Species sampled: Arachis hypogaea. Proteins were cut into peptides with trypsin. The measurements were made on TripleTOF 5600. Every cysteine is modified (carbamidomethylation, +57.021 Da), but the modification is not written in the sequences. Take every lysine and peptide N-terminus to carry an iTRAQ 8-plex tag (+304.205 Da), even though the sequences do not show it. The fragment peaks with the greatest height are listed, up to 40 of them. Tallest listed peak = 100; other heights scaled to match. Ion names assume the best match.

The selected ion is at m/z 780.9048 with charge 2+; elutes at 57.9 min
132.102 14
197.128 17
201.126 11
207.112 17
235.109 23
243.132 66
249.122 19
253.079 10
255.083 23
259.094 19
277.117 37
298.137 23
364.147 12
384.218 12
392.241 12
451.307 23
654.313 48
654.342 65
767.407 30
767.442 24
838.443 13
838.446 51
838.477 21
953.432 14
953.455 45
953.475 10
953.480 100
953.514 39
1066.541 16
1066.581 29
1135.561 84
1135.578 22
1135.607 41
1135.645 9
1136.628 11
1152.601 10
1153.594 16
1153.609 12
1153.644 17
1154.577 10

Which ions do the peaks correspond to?
- 132.102: y1 +L
- 392.241: b1 +S
- 654.342: b3 +FD
- 838.446: b5 +LA
- 953.480: b6 +D
- 1066.581: b7 +L
- 1153.609: b8 +S
- 243.132: y2-H2O
- 1135.607: b8-H2O

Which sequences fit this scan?
SFDLADLSFEL
Reliability: 99%

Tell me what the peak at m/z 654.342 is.
m/z 654.342 represents b3, namely the first 3 residues (SFD), charge 1+.